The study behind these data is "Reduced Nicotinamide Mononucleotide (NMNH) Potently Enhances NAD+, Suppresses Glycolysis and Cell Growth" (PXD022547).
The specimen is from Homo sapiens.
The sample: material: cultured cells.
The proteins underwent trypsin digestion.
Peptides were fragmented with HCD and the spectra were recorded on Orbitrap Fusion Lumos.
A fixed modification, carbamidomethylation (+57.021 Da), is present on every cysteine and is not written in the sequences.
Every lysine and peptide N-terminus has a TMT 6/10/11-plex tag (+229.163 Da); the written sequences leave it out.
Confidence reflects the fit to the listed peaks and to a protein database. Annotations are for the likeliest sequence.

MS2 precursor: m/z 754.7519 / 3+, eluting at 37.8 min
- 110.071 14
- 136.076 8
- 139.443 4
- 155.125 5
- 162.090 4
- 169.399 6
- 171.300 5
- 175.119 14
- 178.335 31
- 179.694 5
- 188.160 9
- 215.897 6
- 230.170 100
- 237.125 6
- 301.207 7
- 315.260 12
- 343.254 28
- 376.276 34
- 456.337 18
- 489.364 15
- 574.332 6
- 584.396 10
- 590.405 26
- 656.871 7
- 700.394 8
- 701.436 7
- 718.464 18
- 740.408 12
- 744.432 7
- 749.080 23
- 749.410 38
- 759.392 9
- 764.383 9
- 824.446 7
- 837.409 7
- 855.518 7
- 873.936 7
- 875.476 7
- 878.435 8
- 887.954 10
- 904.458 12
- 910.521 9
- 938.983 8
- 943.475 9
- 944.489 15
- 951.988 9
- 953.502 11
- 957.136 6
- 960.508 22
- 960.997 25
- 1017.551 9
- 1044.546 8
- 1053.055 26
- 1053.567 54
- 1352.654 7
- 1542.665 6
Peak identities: 110.071 (imm. H) | 136.076 (imm. Y) | 230.170 (tag ion) | 315.260 (a1) | 343.254 (b1) | 376.276 (y1) | 456.337 (b2) | 489.364 (y2) | 584.396 (b3) | 590.405 (y3) | 701.436 (y4-NH3) | 718.464 (y4) | 744.432 (b4) | 749.080 (prec-NH3 3+) | 749.410 (prec-NH3 3+ 13C) | 764.383 (b10-NH3 2+) | 855.518 (y5) | 878.435 (b12-H2O 2+) | 951.988 (y13-NH3 2+) | 960.508 (y13 2+)
Top candidate: ILQCYRENTHQTLK, confident
Elemental formula: C93[13C]8H166N26[15N]2O28S; Calculated mass: 2261.2356 Da; Mass error: -0.8 ppm; Source protein: MICOS complex subunit MIC19 (CHCHD3, Q9NX63); Protein positions: 190-203; Order not shown by the fragments: Y5-T9